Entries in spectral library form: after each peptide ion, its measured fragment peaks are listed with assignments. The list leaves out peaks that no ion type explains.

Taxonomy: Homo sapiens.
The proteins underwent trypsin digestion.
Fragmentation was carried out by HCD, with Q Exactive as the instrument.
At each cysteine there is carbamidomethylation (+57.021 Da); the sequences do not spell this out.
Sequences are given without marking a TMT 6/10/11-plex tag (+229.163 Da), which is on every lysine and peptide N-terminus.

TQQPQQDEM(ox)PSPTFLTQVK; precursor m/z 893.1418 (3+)
[1346.7806:14] y10
[1184.5688:5] b8
[1162.6986:28] y8
[1065.6482:4] y7
[1055.5336:15] b7
[964.6031:12] y6
[940.5052:5] b6
[871.8008:100] parent-64(3+)
[817.5352:9] y5
[812.4448:5] b5
[704.4465:17] y4
[603.4015:13] y3
[587.3343:49] b3
[559.3400:16] a3
[475.3444:24] y2
[459.2782:19] b2
[376.2755:49] y1
[331.2178:17] b1
[303.2234:5] a1
[230.1699:51] whole tag
[226.1182:4] int(QP)
Certainty: good